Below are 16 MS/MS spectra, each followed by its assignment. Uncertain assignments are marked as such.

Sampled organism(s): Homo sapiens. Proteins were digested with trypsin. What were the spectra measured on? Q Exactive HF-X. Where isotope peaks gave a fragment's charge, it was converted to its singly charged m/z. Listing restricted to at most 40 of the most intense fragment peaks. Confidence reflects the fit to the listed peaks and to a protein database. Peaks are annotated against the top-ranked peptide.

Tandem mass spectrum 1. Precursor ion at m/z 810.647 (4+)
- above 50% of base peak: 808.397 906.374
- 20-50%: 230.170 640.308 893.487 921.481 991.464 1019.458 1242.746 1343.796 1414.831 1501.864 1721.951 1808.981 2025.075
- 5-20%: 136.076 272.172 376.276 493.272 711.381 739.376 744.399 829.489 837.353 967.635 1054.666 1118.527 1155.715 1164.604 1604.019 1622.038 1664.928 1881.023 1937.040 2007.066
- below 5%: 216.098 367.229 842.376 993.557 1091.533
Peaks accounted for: 376.28 = y1 +K(tmt), 967.64 = y4 +SFK(tmt), 1054.67 = y5 +S, 1155.72 = y6 +T, 1242.75 = y7 +S, 1343.80 = y8 +T, 1414.83 = y9 +A, 1501.86 = y10 +S, 1664.93 = y11 +Y, 1721.95 = y12 +G, 1808.98 = y13 +S, 1937.04 = y15 +GA, 367.23 = b1 +(tmt)-H, 837.35 = b5, 493.27 = b3-H3PO4, 640.31 = b4-H3PO4, 739.38 = b5-H3PO4, 906.37 = b6-H3PO4, 1019.46 = b7-H3PO4, 1118.53 = b8-H3PO4, 216.10 = int(SGA), 136.08 = imm. Y, 230.17 = whole tag
Likeliest peptide: (tmt)-HGS(ph)M(ox)VS(ph)LVSGASGYSATSTSSFK(tmt)K(tmt)
Reliability: 0.85
Could also be: (tmt)-HGS(ph)M(ox)VSLVS(ph)GASGYSATSTSSFK(tmt)K(tmt), 0.10
Source protein: Ceramide transfer protein (CERT1, Q9Y5P4) | Observed mass: 3238.559 Da

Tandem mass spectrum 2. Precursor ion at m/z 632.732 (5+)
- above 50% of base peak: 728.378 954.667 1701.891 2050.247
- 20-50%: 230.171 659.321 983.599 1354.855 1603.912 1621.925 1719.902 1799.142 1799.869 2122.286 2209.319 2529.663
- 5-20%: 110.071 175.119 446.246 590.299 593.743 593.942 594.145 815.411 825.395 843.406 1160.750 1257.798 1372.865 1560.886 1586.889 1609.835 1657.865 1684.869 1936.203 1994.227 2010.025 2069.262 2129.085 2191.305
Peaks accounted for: 175.12 = y1 +R, 954.67 = y6, 446.25 = b2 +(tmt)-SE, 590.30 = b4 +SG, 1160.75 = y8-H3PO4, 1257.80 = y9-H3PO4, 1354.86 = y10-H3PO4, 1799.14 = y12-H3PO4, 1936.20 = y13-H3PO4, 2050.25 = y15-H3PO4, 659.32 = b5-H3PO4, 843.41 = b7-H3PO4, 1609.84 = b13-H3PO4, 110.07 = imm. H, 230.17 = whole tag
Likeliest peptide: (tmt)-SESGS(ph)PSAGGHSK(tmt)PPHS(ph)PLVLK(tmt)R
Reliability: 0.95
Source protein: Myc proto-oncogene protein (MYC, P01106) | Observed mass: 3158.624 Da

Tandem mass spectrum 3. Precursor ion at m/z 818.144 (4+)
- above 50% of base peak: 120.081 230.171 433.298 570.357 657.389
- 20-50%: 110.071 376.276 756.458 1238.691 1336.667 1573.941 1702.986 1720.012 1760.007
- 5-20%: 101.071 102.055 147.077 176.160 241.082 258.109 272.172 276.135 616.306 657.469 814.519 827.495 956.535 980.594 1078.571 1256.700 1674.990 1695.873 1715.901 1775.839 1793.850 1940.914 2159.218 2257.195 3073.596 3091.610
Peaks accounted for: 376.28 = y1 +K(tmt), 433.30 = y2 +G, 570.36 = y3 +H, 657.39 = y4 +S, 756.46 = y5 +V, 827.50 = y6 +A, 956.54 = y7 +E, 1256.70 = b8-H3PO4, 1336.67 = b8-H2O, 1793.85 = b13-H3PO4, 1940.91 = b14-H3PO4, 258.11 = int(QE), 276.14 = int(FQ), 101.07 = imm. Q, 102.06 = imm. E, 110.07 = imm. H, 120.08 = imm. F, 230.17 = whole tag
Likeliest peptide: (tmt)-VNS(ph)NGK(tmt)ESPGSS(ph)EFFQEAVSHGK(tmt)
Reliability: 0.25
Could also be: (tmt)-VNS(ph)NGK(tmt)ESPGS(ph)SEFFQEAVSHGK(tmt), 0.20; (tmt)-VNSNGK(tmt)ES(ph)PGSS(ph)EFFQEAVSHGK(tmt), 0.15; (tmt)-VNSNGK(tmt)ES(ph)PGS(ph)SEFFQEAVSHGK(tmt), 0.15
Observed mass: 3268.547 Da

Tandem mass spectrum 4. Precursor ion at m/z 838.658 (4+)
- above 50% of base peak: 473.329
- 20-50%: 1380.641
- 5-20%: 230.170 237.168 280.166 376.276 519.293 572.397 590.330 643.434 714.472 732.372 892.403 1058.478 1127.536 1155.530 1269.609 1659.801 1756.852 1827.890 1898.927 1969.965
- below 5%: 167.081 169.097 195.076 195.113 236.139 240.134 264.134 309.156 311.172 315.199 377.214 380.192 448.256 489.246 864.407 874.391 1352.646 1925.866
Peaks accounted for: 376.28 = y1 +K(tmt), 473.33 = y2 +P, 237.17 = y2++, 572.40 = y3 +V, 643.43 = y4 +A, 714.47 = y5 +A, 732.37 = b5, 892.40 = b6 +C(cam), 1352.65 = y25-NH3++, 874.39 = b6-H2O, 1058.48 = b8-H3PO4, 1155.53 = b9-H3PO4, 1380.64 = b11-H3PO4, 1925.87 = b16-H3PO4, 864.41 = a6, 169.10 = int(PA), 195.11 = int(PP), 240.13 = int(PAA), 311.17 = int(PAAA), 230.17 = whole tag
Likeliest peptide: (tmt)-TENGTC(cam)PS(ph)PPQPLS(ph)PAAALGSGSAAAVPK(tmt)
Reliability: 0.80
Observed mass: 3350.603 Da

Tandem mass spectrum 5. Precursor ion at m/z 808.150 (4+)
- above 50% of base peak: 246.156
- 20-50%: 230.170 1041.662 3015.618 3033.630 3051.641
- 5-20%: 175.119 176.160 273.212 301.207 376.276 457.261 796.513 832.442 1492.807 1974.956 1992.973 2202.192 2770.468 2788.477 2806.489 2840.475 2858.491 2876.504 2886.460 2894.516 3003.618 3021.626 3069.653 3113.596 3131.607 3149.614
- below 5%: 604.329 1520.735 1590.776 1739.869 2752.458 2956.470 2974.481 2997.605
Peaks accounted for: 175.12 = y1 +R, 246.16 = y2 +A, 1041.66 = y7, 301.21 = b1 +(tmt)-A, 1590.78 = b10, 2202.19 = y16-H3PO4, 457.26 = b3-H3PO4, 604.33 = b4-H3PO4, 832.44 = b6-H3PO4, 1492.81 = b10-H3PO4, 1739.87 = b12-H3PO4, 2886.46 = b20-H3PO4, 273.21 = a1, 796.51 = int(PLK(tmt)LD), 230.17 = whole tag
Likeliest peptide: (tmt)-AS(ph)SFLDTSK(tmt)DC(cam)SPSS(ph)PLK(tmt)LDAR
Reliability: 0.35
Could also be: (tmt)-ASS(ph)FLDTSK(tmt)DC(cam)SPSS(ph)PLK(tmt)LDAR, 0.35; (tmt)-AS(ph)SFLDTSK(tmt)DC(cam)SPS(ph)SPLK(tmt)LDAR, 0.05; (tmt)-ASS(ph)FLDTSK(tmt)DC(cam)SPS(ph)SPLK(tmt)LDAR, 0.05
Observed mass: 3228.571 Da

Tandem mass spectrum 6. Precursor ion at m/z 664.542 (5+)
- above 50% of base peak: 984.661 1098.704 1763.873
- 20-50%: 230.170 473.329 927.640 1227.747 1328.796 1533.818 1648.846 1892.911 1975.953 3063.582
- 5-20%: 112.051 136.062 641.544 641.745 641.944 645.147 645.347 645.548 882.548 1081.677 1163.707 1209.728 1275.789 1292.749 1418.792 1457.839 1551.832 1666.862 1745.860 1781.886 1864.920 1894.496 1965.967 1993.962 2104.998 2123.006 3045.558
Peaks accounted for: 473.33 = y2 +PK(tmt), 927.64 = y4 +PK(tmt), 984.66 = y5 +G, 1098.70 = y6 +N, 1227.75 = y7 +E, 1328.80 = y8 +T, 1457.84 = y9 +E, 1163.71 = b6, 1292.75 = b7 +E, 1081.68 = y6-NH3, 1209.73 = y7-H2O, 1418.79 = b9-H3PO4, 1533.82 = b10-H3PO4, 1648.85 = b11-H3PO4, 1763.87 = b12-H3PO4, 1892.91 = b13-H3PO4, 1993.96 = b14-H3PO4, 2123.01 = b15-H3PO4, 230.17 = whole tag
Likeliest peptide: (tmt)-RHPK(tmt)GEEGS(ph)DDDETENGPK(tmt)PK(tmt)
Reliability: 0.55
Could also be: (tmt)-RHPK(tmt)GEEGSDDDET(ph)ENGPK(tmt)PK(tmt), 0.40
Source protein: RNA polymerase-associated protein CTR9 homolog (CTR9, Q6PD62) | Observed mass: 3317.674 Da

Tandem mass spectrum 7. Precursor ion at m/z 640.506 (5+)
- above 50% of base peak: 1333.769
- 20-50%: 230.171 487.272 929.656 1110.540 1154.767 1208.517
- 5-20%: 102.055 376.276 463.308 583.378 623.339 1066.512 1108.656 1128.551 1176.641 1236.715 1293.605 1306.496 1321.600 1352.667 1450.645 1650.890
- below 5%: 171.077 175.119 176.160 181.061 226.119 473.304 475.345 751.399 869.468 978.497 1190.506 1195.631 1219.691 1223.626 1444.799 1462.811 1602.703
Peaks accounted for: 376.28 = y1 +K(tmt), 463.31 = y2 +S, 623.34 = y3 +C(cam), 751.40 = y4 +Q, 1108.66 = y5 +K(tmt), 1236.72 = y6 +Q, 1333.77 = y7 +P, 1462.81 = y8 +E, 1650.89 = y10 +ST, 473.30 = b2 +(tmt)-SR, 1306.50 = b9, 1219.69 = y6-NH3, 1444.80 = y8-H2O, 869.47 = b6-H3PO4, 1208.52 = b9-H3PO4, 1321.60 = b10-H3PO4, 1450.65 = b11-H3PO4, 226.12 = int(PQ), 583.38 = int(PQK(tmt)), 102.06 = imm. E, 230.17 = whole tag
Likeliest peptide: (tmt)-SRPTS(ph)EGS(ph)DIESTEPQK(tmt)QC(cam)SK(tmt)
Reliability: 0.55
Could also be: (tmt)-SRPT(ph)SEGS(ph)DIESTEPQK(tmt)QC(cam)SK(tmt), 0.30
Source protein: La-related protein 7 (LARP7, Q4G0J3) | Observed mass: 3197.494 Da

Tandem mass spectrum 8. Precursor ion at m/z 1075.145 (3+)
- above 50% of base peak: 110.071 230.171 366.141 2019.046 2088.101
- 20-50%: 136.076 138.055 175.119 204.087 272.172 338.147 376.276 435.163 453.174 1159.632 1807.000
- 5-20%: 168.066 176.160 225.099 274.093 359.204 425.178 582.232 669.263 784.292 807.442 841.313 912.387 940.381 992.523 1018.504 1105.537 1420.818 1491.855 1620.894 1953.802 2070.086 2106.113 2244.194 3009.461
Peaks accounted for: 376.28 = y1 +K(tmt), 807.44 = y5, 992.52 = y7 +NA, 1420.82 = y9 +AK(tmt), 1491.86 = y10 +A, 1620.89 = y11 +E, 1807.00 = y13 +SV, 366.14 = b3 +(ac)-ADH, 453.17 = b4 +S, 2088.10 = y16-H3PO4, 2244.19 = y18-H3PO4, 435.16 = b4-H2O, 582.23 = b5-H2O, 669.26 = b6-H3PO4, 784.29 = b7-H3PO4, 841.31 = b8-H3PO4, 940.38 = b9-H3PO4, 338.15 = a3, 425.18 = a4, 225.10 = int(HS), 110.07 = imm. H, 230.17 = whole tag
Likeliest peptide: (ac)-ADHSFS(ph)DGVPS(ph)DSVEAAK(tmt)NASNTEK(tmt)
Reliability: 0.60
Could also be: (ac)-ADHSFS(ph)DGVPSDS(ph)VEAAK(tmt)NASNTEK(tmt), 0.30
Source protein: Nucleosome assembly protein 1-like 4 (NAP1L4, Q99733) | Observed mass: 3222.413 Da

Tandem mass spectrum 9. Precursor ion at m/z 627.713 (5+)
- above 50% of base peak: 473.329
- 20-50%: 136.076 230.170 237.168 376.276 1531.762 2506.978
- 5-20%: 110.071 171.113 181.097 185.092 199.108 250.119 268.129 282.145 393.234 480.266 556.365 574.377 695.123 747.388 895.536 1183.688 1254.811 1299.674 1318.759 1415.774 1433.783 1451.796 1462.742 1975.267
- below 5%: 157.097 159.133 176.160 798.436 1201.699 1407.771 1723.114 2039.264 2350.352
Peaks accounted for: 376.28 = y1 +K(tmt), 473.33 = y2 +P, 237.17 = y2++, 574.38 = y3 +T, 393.23 = b1 +(tmt)-Y, 480.27 = b2 +S, 1299.67 = b7, 1462.74 = b8 +Y, 556.37 = y3-H2O, 747.39 = b5-H3PO4, 1201.70 = b7-H3PO4, 1451.80 = b9-H3PO4, 1531.76 = b9-H2O, 157.10 = int(SP-CO), 171.11 = int(PT-CO), 181.10 = int(PT-H2O), 185.09 = int(SP), 199.11 = int(PT), 136.08 = imm. Y, 230.17 = whole tag
Likeliest peptide: (tmt)-YSPTS(ph)PK(tmt)YSPTSPTYS(ph)PTTPK(tmt)
Reliability: 0.25
Could also be: (tmt)-YSPTS(ph)PK(tmt)YSPTS(ph)PTYSPTTPK(tmt), 0.25; (tmt)-YSPTS(ph)PK(tmt)YS(ph)PTSPTYSPTTPK(tmt), 0.10; (tmt)-YSPT(ph)SPK(tmt)YSPTSPTYS(ph)PTTPK(tmt), 0.05
Observed mass: 3133.529 Da

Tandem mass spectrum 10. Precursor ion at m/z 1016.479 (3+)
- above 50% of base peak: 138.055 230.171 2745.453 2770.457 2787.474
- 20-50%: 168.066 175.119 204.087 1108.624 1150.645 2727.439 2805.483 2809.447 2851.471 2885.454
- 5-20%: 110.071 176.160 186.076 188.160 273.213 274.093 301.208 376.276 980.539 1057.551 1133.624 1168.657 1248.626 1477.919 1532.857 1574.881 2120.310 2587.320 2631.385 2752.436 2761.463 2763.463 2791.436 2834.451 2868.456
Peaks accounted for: 175.12 = y1 +R, 1248.63 = y10, 301.21 = b1 +(tmt)-A, 980.54 = y8-H3PO4, 1150.65 = y10-H3PO4, 1574.88 = y14-H3PO4, 273.21 = a1, 230.17 = whole tag
Likeliest peptide: (tmt)-AGM(ox)S(ph)SNQSISSPVLDAVPRT(ph)PSRER
Reliability: 0.10
Could also be: (tmt)-AGM(ox)SS(ph)NQSISSPVLDAVPRT(ph)PSRER, 0.10; (tmt)-AGM(ox)SSNQSISS(ph)PVLDAVPRT(ph)PSRER, 0.10; (tmt)-AGM(ox)S(ph)SNQSISSPVLDAVPRTPS(ph)RER, 0.05
Observed mass: 3046.415 Da

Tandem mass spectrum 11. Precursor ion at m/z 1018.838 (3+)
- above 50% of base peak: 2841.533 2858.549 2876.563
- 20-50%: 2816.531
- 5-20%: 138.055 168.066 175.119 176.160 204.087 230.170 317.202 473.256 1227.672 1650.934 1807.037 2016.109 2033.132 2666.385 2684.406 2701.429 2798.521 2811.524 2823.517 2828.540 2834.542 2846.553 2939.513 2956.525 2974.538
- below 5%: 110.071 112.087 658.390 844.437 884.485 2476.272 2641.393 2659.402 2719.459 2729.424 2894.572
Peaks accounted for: 175.12 = y1 +R, 658.39 = y5, 884.49 = y7 +PE, 1227.67 = y10 +PFV, 1650.93 = y14, 1807.04 = y15 +R, 2033.13 = y17 +PE, 317.20 = b1 +(tmt)-S, 2016.11 = y17-NH3, 473.26 = b3-H3PO4, 112.09 = imm. R-NH3, 230.17 = whole tag
Likeliest peptide: (tmt)-SSS(ph)LGNS(ph)PERGPLRPFVPEQELLR
Reliability: 0.45
Could also be: (tmt)-SS(ph)SLGNS(ph)PERGPLRPFVPEQELLR, 0.40
Source protein: Alpha-tubulin N-acetyltransferase 1 (ATAT1, Q5SQI0) | Observed mass: 3053.492 Da

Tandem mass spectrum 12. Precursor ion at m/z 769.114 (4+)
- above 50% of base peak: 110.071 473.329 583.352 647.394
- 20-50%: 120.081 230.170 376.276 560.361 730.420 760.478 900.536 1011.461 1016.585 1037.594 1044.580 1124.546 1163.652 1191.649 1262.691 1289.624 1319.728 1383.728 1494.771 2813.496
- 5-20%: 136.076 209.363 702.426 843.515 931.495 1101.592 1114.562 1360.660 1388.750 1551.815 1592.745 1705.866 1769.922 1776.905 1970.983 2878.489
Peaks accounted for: 376.28 = y1 +K(tmt), 473.33 = y2 +P, 560.36 = y3 +S, 647.39 = y4 +S, 760.48 = y5 +L, 1101.59 = y8 +HGM(ox), 1383.73 = y12, 1289.62 = b9, 1360.66 = b10 +A, 843.52 = y6-CH4SO, 900.54 = y7-CH4SO, 1037.59 = y8-CH4SO, 1319.73 = y12-CH4SO, 583.35 = b3-H3PO4, 730.42 = b4-H3PO4, 931.50 = b7-H3PO4, 1011.46 = b7-H2O, 1044.58 = b8-H3PO4, 1124.55 = b8-H2O, 1191.65 = b9-H3PO4, 1262.69 = b10-H3PO4, 1592.75 = b12-H3PO4, 110.07 = imm. H, 120.08 = imm. F, 136.08 = imm. Y, 230.17 = whole tag
Likeliest peptide: (tmt)-RQS(ph)FGGSLFAYS(ph)PGGAHGM(ox)LSSPK(tmt)
Reliability: 0.95
Source protein: AT-rich interactive domain-containing protein 3A (ARID3A, Q99856) | Observed mass: 3072.427 Da

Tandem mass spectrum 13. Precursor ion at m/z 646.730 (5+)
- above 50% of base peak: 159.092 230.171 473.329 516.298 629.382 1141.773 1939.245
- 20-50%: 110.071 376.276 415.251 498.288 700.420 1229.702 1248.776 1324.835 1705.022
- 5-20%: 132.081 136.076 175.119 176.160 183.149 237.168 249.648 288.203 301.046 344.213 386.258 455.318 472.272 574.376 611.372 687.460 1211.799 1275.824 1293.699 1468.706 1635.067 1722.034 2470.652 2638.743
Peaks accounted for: 376.28 = y1 +K(tmt), 473.33 = y2 +P, 237.17 = y2++, 574.38 = y3 +T, 687.46 = y4 +L, 1141.77 = y6 +PK(tmt), 344.21 = b1 +(tmt)-N, 415.25 = b2 +A, 516.30 = b3 +T, 629.38 = b4 +L, 700.42 = b5 +A, 455.32 = y2-H2O, 1324.84 = y8-H3PO4, 498.29 = b3-H2O, 611.37 = b4-H2O, 1468.71 = b12-H3PO4, 110.07 = imm. H, 159.09 = imm. W, 230.17 = whole tag
Likeliest peptide: (tmt)-NATLAWDS(ph)SHSSIQNS(ph)PK(tmt)LTPK(tmt)
Reliability: 0.30
Could also be: (tmt)-NATLAWDSS(ph)HSSIQNS(ph)PK(tmt)LTPK(tmt), 0.25; (tmt)-NATLAWDSSHSS(ph)IQNS(ph)PK(tmt)LTPK(tmt), 0.20; (tmt)-NATLAWDSSHS(ph)SIQNS(ph)PK(tmt)LTPK(tmt), 0.20
Source protein: ATP-binding cassette sub-family C member 5 (ABCC5, O15440) | Observed mass: 3228.614 Da

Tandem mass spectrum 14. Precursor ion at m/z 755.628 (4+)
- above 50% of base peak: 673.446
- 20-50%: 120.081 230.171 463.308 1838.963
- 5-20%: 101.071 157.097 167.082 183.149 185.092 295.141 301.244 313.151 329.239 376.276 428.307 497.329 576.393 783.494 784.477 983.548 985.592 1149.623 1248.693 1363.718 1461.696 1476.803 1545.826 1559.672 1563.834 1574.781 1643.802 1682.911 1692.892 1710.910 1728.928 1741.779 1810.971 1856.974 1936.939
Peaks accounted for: 376.28 = y1 +K(tmt), 463.31 = y2 +S, 576.39 = y3 +L, 673.45 = y4 +P, 985.59 = y7 +PSQ, 329.24 = b1 +(tmt)-V, 428.31 = b2 +V, 1559.67 = b12, 783.49 = y5-H2O, 784.48 = y5-NH3, 497.33 = b3-H3PO4, 983.55 = b8-H3PO4, 1461.70 = b12-H3PO4, 1574.78 = b13-H3PO4, 1741.78 = b14-H2O, 1936.94 = b16-H3PO4, 301.24 = a1, 157.10 = int(PS-CO), 167.08 = int(PS-H2O), 185.09 = int(PS), 295.14 = int(QPS-H2O), 313.15 = int(QPS), 101.07 = imm. Q, 120.08 = imm. F, 230.17 = whole tag
Likeliest peptide: (tmt)-VVS(ph)SEGGRPS(ph)VDLSFQPSQPLSK(tmt)
Reliability: 0.80
Could also be: (tmt)-VVSS(ph)EGGRPS(ph)VDLSFQPSQPLSK(tmt), 0.15; (tmt)-VVS(ph)S(ph)EGGRPSVDLSFQPSQPLSK(tmt), 0.05
Source protein: Tuberin (TSC2, P49815) | Observed mass: 3018.483 Da

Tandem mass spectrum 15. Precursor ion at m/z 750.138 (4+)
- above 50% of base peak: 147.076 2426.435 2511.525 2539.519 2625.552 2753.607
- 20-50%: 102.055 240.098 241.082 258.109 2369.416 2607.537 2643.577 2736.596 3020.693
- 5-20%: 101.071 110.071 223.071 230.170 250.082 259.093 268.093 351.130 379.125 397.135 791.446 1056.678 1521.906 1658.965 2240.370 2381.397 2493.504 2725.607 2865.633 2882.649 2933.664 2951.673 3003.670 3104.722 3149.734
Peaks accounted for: 791.45 = y6, 1056.68 = b6, 1521.91 = b11-H3PO4, 1658.97 = b12-H3PO4, 102.06 = imm. E, 110.07 = imm. H, 230.17 = whole tag
Likeliest peptide: (tmt)-ALPTSK(tmt)PEGS(ph)LHSS(ph)PVGPSSSK(tmt)
Reliability: 0.30
Could also be: (tmt)-ALPTSK(tmt)PEGSLHS(ph)S(ph)PVGPSSSK(tmt), 0.15; (tmt)-ALPTSK(tmt)PEGS(ph)LHS(ph)SPVGPSSSK(tmt), 0.10
Observed mass: 2996.523 Da

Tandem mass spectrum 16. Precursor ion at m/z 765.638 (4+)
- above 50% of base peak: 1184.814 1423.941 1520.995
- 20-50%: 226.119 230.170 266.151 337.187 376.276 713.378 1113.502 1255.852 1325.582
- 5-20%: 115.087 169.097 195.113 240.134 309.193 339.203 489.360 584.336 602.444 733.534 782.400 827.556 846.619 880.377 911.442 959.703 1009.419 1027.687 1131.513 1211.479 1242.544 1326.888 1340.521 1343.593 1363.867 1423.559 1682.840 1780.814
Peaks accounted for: 376.28 = y1 +K(tmt), 733.53 = y2 +K(tmt), 846.62 = y3 +I, 959.70 = y4 +L, 1184.81 = y6 +PQ, 1255.85 = y7 +A, 1326.89 = y8 +A, 1423.94 = y9 +P, 1521.00 = y10 +P, 584.34 = b3-H3PO4, 713.38 = b4-H3PO4, 880.38 = b5-H3PO4, 1009.42 = b6-H3PO4, 1211.48 = b8-H3PO4, 1340.52 = b9-H3PO4, 169.10 = int(PA), 195.11 = int(PP), 226.12 = int(PQ), 240.13 = int(PAA), 266.15 = int(PPA), 337.19 = int(PPAA), 339.20 = int(PQL), 230.17 = whole tag
Likeliest peptide: (tmt)-RES(ph)ES(ph)ESDETPPAAPQLIK(tmt)K(tmt)
Reliability: 0.65
Could also be: (tmt)-RES(ph)ESESDET(ph)PPAAPQLIK(tmt)K(tmt), 0.20; (tmt)-RES(ph)ESES(ph)DETPPAAPQLIK(tmt)K(tmt), 0.10
Source protein: H/ACA ribonucleoprotein complex subunit DKC1 (DKC1, O60832) | Observed mass: 3058.523 Da